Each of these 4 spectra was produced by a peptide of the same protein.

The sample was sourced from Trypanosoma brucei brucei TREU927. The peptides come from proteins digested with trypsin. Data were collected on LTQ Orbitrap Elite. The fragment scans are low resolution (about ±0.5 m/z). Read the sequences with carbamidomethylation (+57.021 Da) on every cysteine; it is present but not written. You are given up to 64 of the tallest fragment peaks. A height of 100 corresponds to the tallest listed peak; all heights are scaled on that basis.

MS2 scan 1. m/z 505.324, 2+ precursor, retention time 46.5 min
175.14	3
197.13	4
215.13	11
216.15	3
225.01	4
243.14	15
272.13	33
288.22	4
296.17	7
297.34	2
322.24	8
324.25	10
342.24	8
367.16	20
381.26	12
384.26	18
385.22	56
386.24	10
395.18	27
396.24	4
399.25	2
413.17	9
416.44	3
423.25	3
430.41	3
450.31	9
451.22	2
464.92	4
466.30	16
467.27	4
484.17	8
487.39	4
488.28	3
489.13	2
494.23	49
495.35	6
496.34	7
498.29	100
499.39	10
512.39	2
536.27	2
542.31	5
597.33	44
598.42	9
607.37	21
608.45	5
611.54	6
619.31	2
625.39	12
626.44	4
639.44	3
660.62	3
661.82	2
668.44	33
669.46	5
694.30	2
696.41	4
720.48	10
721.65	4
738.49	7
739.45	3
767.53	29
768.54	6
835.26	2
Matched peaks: 175.14 is y1; 215.13 is a2; 243.14 is b2; 272.13 is y2; 324.25 is b3-H2O; 342.24 is b3; 367.16 is y3-H2O; 381.26 is b4-H2O; 384.26 is y7^2; 385.22 is y3; 386.24 is y3 13C; 399.25 is b4; 494.23 is b5-H2O; 495.35 is b5-H2O 13C; 498.29 is y4; 499.39 is y4 13C; 512.39 is b5; 607.37 is b6-H2O; 608.45 is b6-H2O 13C; 625.39 is b6; 626.44 is b6 13C; 668.44 is y6; 669.46 is y6 13C; 720.48 is b7-H2O; 721.65 is b7-H2O 13C; 738.49 is b7; 739.45 is b7 13C; 767.53 is y7; 768.54 is y7 13C
What it could be: {"EIVGILLPR": "near certain"}

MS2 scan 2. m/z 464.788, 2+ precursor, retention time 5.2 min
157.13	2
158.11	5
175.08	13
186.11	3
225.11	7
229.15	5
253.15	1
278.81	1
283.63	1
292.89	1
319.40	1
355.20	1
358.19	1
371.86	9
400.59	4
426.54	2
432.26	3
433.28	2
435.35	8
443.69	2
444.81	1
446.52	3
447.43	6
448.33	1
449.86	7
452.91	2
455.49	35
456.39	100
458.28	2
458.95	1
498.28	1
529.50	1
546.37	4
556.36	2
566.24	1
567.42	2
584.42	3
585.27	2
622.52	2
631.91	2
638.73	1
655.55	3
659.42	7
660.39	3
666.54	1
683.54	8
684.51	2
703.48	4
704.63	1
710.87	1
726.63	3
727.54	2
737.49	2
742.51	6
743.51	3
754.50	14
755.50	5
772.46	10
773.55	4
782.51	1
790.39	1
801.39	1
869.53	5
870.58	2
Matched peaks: 157.13 is y1-H2O; 158.11 is y1-NH3; 175.08 is y1; 229.15 is y2-NH3; 432.26 is y4; 455.49 is prec-H2O^2; 546.37 is y5; 584.42 is b5; 655.55 is a6; 659.42 is y6; 660.39 is y6 13C; 683.54 is b6; 684.51 is b6 13C; 754.50 is b7; 772.46 is y7; 773.55 is y7 13C
What it could be: {"RLLNSVAR": "near certain"}

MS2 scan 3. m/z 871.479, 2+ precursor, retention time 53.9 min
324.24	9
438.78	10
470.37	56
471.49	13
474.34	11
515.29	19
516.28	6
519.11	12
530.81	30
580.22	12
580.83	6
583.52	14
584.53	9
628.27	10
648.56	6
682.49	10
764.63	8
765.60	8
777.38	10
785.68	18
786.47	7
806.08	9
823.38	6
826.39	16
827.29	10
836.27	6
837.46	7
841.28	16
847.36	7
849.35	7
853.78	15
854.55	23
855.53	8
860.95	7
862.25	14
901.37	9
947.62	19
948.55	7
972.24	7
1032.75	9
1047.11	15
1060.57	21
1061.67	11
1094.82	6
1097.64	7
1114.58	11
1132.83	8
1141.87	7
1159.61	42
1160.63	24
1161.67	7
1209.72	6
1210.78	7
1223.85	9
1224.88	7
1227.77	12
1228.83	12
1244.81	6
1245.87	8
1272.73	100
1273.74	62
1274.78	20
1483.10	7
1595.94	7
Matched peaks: 438.78 is b7^2; 470.37 is y4; 471.49 is y4 13C; 474.34 is b8^2; 530.81 is b9^2; 583.52 is y5; 682.49 is y6; 777.38 is b6; 947.62 is b8; 948.55 is b8 13C; 1060.57 is b9; 1061.67 is b9 13C; 1094.82 is y10; 1159.61 is b10; 1160.63 is b10 13C; 1223.85 is y11; 1224.88 is y11 13C; 1244.81 is a11; 1272.73 is b11; 1273.74 is b11 13C; 1595.94 is b14
What it could be: {"CRSDEEVAIVLPLLK": "near certain"}

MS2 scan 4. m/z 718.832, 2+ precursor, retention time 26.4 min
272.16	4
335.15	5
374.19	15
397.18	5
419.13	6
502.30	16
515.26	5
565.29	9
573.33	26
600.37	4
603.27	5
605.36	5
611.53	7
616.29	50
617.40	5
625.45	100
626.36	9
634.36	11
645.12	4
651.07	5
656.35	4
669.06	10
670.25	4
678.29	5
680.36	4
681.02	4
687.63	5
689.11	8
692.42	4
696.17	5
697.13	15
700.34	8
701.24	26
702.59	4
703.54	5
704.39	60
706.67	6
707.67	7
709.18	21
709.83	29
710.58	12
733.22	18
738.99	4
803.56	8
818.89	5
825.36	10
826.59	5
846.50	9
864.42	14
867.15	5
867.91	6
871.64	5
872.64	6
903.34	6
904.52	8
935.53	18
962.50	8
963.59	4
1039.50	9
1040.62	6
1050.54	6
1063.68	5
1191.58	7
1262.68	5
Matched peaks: 374.19 is y3; 419.13 is b4; 502.30 is y4; 515.26 is b5-H2O; 573.33 is y5; 616.29 is b6-H2O; 634.36 is b6; 704.39 is y6; 709.83 is prec-H2O^2; 733.22 is b7; 803.56 is y7; 846.50 is b8-H2O; 864.42 is b8; 904.52 is y8; 935.53 is b9; 1191.58 is b11; 1262.68 is b12
What it could be: {"[-17.0265]-QGYSNTVMAQQAR": "near certain"}

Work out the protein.
Mitochondrial RNA binding protein (Tb11.01.8620, Q381A0).

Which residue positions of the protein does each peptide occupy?
QGYSNTVMAQQAR (133-145), EIVGILLPR (255-263), RLLNSVAR (372-379), CRSDEEVAIVLPLLK (526-540).

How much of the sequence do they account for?
The coverage comes to 45 of 592 residues, or 8%.